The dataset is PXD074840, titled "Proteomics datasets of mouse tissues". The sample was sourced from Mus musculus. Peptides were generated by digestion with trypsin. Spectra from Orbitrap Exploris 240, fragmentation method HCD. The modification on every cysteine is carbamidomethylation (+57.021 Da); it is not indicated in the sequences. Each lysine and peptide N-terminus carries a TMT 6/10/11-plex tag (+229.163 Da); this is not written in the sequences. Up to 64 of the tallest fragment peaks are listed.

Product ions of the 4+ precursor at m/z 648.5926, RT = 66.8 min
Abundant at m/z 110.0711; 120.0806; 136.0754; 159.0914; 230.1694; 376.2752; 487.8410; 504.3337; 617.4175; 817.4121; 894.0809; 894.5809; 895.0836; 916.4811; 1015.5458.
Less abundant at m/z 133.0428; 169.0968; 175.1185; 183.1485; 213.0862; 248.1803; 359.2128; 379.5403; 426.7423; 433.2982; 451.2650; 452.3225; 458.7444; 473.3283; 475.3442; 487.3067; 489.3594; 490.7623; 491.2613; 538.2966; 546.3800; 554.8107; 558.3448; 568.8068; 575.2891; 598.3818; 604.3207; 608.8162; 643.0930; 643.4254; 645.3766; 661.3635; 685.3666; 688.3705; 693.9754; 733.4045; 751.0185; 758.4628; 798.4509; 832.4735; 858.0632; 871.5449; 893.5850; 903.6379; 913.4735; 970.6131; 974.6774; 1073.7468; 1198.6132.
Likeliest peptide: SLLHGDFHALSSSPDLFSYIR, 90%
Molecular formula: C116[13C]4H180N29[15N]O34; Theoretical neutral mass: 2590.3383 Da; Intensity explained: 27%; Cleavages seen: 9 of 20; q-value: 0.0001; Source protein: Amino acid transporter heavy chain SLC3A2 (Slc3a2, P10852); Residues: 428-448; Taxon: Mus musculus; Precursor neutral mass: 2590.341 Da; Residues the ladder does not order: S1-D6, F7-H8, L10-P14, Y19-I20
Peak annotations: 175.1185 is y1+, 451.2650 is y3+, 538.2966 is y4+, 685.3666 is y5+, 798.4509 is y6+, 913.4735 is y7+, 426.7423 is b6++, 568.8068 is b8++, 379.5403 is b8+++, 604.3207 is b9++, 110.0711 is imm(H), 120.0806 is imm(F), 136.0754 is imm(Y), 230.1694 is intact tag